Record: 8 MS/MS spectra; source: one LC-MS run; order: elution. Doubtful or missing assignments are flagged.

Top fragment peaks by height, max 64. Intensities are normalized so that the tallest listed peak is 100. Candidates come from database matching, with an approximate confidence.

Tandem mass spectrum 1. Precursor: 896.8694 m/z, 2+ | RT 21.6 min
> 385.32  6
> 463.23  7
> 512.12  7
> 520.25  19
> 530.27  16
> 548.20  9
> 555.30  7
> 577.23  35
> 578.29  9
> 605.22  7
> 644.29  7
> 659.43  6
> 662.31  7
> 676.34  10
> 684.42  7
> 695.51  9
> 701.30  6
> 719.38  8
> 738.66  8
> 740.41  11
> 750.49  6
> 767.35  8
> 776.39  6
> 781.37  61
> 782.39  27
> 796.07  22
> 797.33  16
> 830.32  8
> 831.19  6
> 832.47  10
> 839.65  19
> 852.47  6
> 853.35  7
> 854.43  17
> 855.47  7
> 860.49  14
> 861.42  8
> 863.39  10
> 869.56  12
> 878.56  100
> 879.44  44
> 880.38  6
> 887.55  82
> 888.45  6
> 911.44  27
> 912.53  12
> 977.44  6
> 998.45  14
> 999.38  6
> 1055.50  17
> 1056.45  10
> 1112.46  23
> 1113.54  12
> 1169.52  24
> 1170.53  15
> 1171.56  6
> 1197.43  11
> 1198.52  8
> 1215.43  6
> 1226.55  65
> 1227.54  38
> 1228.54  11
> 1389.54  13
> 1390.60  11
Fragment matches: no assignments
Best candidate: unassigned
Measured neutral mass: 1791.724 Da

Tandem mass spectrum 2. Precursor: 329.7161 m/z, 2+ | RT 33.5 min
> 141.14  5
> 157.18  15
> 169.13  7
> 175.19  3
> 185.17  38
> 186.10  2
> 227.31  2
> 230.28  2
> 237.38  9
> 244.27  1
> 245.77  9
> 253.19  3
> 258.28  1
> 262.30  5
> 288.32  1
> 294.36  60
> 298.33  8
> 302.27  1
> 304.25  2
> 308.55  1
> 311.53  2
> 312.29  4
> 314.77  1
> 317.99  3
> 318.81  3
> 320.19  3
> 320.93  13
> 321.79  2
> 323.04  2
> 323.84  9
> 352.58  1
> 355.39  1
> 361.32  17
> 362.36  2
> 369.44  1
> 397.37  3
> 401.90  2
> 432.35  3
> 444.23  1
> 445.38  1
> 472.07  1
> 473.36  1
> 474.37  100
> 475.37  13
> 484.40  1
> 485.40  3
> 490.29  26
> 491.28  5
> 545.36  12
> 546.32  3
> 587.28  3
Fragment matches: no assignments
Best candidate: unassigned
Measured neutral mass: 657.418 Da

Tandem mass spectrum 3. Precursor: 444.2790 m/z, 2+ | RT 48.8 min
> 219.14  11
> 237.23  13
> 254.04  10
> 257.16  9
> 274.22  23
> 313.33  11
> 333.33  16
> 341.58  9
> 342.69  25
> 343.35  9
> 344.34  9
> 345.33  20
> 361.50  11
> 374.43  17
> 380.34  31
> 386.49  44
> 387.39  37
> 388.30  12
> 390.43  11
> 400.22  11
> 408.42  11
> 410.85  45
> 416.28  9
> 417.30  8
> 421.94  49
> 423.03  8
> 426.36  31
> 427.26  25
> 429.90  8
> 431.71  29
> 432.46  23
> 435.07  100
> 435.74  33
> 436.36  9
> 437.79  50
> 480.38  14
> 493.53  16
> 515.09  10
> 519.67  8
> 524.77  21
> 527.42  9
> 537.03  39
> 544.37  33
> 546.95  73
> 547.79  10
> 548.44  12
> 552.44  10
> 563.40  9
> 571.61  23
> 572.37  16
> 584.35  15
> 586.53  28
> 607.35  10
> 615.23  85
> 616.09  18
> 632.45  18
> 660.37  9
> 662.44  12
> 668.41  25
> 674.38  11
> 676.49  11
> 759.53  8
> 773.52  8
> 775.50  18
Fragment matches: no assignments
Best candidate: no peptide assigned
Measured neutral mass: 886.543 Da

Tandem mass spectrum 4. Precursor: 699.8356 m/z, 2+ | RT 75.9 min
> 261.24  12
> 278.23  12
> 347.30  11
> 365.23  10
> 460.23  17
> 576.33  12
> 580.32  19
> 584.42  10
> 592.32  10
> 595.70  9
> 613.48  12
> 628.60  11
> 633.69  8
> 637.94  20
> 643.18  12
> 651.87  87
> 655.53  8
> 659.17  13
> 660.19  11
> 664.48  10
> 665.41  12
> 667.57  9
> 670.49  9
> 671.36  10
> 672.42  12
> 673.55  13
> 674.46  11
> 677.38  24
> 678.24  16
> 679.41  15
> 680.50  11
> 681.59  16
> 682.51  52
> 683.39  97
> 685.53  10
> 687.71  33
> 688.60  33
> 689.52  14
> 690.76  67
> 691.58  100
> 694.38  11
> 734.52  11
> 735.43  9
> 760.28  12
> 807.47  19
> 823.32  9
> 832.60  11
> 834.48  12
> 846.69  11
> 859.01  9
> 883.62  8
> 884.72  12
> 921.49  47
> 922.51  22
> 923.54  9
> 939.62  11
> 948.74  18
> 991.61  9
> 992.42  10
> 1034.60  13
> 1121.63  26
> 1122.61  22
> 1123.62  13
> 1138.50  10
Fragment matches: no assignments
Best candidate: not identified
Measured neutral mass: 1397.657 Da

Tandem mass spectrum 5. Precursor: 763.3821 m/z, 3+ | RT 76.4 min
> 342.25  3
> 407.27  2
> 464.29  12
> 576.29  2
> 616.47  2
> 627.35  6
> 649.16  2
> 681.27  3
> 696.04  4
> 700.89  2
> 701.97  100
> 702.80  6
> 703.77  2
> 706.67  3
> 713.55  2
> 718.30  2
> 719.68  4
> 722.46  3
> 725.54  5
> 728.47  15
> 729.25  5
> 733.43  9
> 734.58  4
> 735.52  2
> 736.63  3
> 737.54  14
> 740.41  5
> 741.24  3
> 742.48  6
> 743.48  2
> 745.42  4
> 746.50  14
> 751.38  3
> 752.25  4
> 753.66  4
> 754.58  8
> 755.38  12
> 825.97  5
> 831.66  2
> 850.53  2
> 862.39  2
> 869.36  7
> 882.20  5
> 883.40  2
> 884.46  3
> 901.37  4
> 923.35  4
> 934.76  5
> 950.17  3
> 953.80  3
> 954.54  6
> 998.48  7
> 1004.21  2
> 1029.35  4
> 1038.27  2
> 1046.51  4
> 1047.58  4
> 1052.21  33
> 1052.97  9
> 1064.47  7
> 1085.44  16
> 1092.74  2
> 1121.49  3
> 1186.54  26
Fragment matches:
y12-H2O(3+) 464.29
y20(3+) 701.97
y13(2+) 733.43
y8 923.35
y20(2+) 1052.21
Best candidate: NAPVGSLIAGDRVDYPSSANER (confidence 0.65); or anything else (confidence 0.35)
Measured neutral mass: 2287.124 Da

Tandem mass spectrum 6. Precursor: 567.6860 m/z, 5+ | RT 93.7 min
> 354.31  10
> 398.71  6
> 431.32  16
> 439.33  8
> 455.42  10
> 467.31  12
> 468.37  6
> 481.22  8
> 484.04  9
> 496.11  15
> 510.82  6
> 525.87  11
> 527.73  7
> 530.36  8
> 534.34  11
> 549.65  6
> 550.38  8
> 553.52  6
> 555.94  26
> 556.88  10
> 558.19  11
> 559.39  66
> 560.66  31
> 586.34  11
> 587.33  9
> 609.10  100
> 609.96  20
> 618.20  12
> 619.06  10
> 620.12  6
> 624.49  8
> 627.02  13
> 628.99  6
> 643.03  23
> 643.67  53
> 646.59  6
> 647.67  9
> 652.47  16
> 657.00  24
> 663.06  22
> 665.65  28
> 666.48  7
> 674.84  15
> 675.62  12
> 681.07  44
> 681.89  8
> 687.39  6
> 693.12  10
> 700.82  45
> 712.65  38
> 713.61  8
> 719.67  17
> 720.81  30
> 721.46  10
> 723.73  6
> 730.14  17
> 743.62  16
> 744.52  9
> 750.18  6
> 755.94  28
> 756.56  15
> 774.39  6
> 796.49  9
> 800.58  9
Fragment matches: no assignments
Best candidate: unassigned
Measured neutral mass: 2833.394 Da

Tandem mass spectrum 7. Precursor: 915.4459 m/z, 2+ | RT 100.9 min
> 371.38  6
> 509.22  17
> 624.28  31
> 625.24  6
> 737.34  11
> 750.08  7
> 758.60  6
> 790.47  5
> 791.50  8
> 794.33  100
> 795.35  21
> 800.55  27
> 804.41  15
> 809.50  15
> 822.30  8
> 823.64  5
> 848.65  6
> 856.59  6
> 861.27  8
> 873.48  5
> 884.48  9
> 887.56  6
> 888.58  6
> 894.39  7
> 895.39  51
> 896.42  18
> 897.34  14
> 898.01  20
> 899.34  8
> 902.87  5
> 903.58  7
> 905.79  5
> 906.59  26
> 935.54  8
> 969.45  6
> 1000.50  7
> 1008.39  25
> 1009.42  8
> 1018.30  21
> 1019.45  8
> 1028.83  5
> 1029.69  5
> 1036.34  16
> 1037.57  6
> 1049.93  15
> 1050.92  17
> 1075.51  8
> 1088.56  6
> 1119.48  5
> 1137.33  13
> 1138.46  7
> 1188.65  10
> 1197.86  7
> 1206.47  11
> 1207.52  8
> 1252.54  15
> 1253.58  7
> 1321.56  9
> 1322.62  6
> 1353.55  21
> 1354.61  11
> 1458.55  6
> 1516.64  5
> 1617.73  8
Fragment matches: no assignments
Best candidate: no peptide assigned
Measured neutral mass: 1828.877 Da

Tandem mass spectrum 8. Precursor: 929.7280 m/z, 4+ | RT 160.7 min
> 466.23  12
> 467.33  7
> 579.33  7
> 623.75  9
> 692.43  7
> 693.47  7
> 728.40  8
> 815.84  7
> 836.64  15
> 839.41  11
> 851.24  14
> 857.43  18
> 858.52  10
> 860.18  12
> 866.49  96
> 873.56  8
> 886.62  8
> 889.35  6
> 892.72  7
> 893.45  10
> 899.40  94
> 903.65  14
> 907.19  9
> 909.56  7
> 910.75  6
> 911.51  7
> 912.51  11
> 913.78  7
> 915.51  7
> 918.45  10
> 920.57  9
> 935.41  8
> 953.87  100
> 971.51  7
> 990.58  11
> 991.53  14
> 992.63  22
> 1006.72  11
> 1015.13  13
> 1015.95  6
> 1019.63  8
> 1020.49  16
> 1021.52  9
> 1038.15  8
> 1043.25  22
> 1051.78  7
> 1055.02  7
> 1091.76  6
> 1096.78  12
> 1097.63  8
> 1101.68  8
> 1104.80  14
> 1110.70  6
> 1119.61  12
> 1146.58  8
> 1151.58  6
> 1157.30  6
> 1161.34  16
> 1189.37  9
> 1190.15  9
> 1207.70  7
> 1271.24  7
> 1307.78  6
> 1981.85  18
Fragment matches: no assignments
Best candidate: unknown
Measured neutral mass: 3714.883 Da

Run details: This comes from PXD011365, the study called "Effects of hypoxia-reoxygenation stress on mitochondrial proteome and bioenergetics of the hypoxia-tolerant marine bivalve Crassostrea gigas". Sample: Magallana gigas. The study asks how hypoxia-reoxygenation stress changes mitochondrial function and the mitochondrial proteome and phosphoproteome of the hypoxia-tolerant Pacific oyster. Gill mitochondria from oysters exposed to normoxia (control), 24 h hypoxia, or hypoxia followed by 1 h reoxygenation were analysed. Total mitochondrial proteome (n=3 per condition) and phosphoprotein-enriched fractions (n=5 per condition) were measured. Experimental condition: material: gill mitochondria; extract: phosphoprotein-enriched mitochondrial proteins. The proteins underwent trypsin digestion. These are CID spectra. Fragment masses are of low resolution, good to about 0.5 m/z.